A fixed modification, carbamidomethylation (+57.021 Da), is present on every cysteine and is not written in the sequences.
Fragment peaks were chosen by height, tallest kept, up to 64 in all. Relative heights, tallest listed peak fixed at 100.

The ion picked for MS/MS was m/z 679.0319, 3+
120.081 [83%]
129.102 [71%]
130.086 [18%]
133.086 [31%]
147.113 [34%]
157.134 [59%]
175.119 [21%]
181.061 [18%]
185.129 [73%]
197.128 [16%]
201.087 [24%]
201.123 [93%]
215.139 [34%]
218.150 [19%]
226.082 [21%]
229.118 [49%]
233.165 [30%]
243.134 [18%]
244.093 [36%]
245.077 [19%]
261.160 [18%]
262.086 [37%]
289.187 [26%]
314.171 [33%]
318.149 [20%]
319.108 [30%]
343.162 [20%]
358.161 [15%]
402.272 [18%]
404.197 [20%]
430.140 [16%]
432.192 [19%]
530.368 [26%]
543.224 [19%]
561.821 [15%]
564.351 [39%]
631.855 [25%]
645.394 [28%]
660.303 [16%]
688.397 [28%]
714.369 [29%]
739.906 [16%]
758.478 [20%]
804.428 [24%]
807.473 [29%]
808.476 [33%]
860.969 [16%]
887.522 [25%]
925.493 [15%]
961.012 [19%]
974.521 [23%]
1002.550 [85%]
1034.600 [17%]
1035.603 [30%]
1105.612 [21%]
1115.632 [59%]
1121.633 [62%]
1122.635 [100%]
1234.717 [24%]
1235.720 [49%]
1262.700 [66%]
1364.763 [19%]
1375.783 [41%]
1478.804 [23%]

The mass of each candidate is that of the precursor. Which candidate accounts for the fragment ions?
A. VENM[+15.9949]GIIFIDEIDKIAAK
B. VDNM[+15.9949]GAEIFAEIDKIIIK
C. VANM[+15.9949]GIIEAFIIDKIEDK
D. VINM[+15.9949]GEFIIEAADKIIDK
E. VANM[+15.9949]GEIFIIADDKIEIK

VENM[+15.9949]GIIFIDEIDKIAAK (A). Per candidate, the matched b and y ions number 17 for A, 1 for B, 2 for C, 6 for D and 2 for E.

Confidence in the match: 0.99
Fragment assignments:
201.123,a2
1002.550,y9
120.081,Imm-F
129.102,y1-H2O
1262.700,y11
1115.632,y10
229.118,b2
1375.783,y12
147.113,y1
319.108,internal NM[+15.9949]G
645.394,y6
688.397,y12^2
289.187,y3
530.368,y5
887.522,y8
631.855,y11^2
318.149,internal M[+15.9949]GI
758.478,y7
343.162,b3
218.150,y2
432.192,internal NM[+15.9949]GI
402.272,y4
130.086,y1-NH3
660.303,b6
358.161,internal IDE